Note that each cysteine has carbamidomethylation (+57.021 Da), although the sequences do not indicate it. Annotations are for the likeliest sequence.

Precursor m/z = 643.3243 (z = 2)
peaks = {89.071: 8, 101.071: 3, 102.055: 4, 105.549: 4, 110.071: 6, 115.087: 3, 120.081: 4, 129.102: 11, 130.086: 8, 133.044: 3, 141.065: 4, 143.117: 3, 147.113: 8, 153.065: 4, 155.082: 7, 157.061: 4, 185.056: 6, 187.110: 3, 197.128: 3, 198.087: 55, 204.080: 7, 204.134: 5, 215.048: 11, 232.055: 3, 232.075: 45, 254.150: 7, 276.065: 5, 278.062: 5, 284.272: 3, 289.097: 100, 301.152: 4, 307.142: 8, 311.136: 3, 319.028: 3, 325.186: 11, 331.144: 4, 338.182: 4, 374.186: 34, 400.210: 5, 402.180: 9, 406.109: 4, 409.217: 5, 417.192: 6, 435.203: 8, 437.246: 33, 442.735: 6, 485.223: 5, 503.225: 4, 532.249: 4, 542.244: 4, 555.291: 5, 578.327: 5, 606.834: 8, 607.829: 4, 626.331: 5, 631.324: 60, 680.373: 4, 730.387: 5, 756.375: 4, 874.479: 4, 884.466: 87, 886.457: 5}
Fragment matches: y1 +K at 147.11, y2 +C at 307.14, y3 +Q at 435.20, y5 +PV at 631.32, y6 +V at 730.39, y8 +PG at 884.47, y8++ at 442.74, b2 +AC at 232.08, b3 +G at 289.10, b4 +I at 402.18, y1-H2O at 129.10, y1-NH3 at 130.09, y3-H2O at 417.19, a2 at 204.08, a4 at 374.19, PG internal at 155.08, VP internal at 197.13, PGV internal at 254.15, PVQ internal at 325.19, CGI internal at 331.14, PGVPVQ internal at 578.33, Q immonium at 101.07, C(cam) immonium at 133.04
Peptide candidates:
- ACGIPGVPVQCK, probability 99%
Chemical formula: C54H92N16O16S2; Calculated monoisotopic mass: 1284.6319 Da; Share of listed intensity explained: 63%; Cleavages seen: 8 of 11; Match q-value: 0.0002

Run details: Sample conditions: organism: Arabidopsis thaliana; strain: Columbia; material: native 2D gel piece of submerged culture medium; genotype: wild type; medium: B5 liquid medium with 1% sucrose; extract: in-gel Lys-C/trypsin digest. Digestion: trypsin. Fragmentation: HCD; instrument: Q Exactive.